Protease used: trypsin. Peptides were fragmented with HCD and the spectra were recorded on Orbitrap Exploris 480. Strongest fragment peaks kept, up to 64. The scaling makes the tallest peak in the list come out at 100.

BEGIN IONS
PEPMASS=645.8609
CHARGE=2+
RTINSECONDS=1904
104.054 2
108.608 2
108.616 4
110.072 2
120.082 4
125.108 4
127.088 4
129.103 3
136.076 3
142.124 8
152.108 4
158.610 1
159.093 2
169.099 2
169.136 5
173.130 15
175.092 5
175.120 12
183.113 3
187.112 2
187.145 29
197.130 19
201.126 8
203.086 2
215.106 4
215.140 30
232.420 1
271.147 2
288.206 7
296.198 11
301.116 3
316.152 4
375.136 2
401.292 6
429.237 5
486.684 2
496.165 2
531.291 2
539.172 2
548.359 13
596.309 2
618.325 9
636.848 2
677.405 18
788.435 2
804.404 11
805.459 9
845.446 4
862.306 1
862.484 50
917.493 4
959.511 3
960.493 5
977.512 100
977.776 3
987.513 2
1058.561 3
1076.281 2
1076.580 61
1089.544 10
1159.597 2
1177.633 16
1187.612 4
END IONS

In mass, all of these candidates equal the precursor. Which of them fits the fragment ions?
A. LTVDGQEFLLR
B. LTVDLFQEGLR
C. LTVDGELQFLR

Option A: LTVDGQEFLLR.

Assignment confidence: secure
Annotation: 120.082 = immonium F, 173.130 = internal-TV-CO, 175.120 = y1, 183.113 = internal-TV-H2O, 187.145 = a2, 197.130 = b2-H2O, 201.126 = internal-TV, 215.106 = internal-VD, 215.140 = b2, 288.206 = y2, 296.198 = b3-H2O, 301.116 = internal-DGQ, 316.152 = internal-TVD, 401.292 = y3, 429.237 = b4, 548.359 = y4, 596.309 = b6-H2O, 677.405 = y5, 788.435 = y6-NH3, 805.459 = y6, 862.484 = y7, 960.493 = y8-NH3, 977.512 = y8, 1058.561 = y9-H2O, 1076.580 = y9, 1177.633 = y10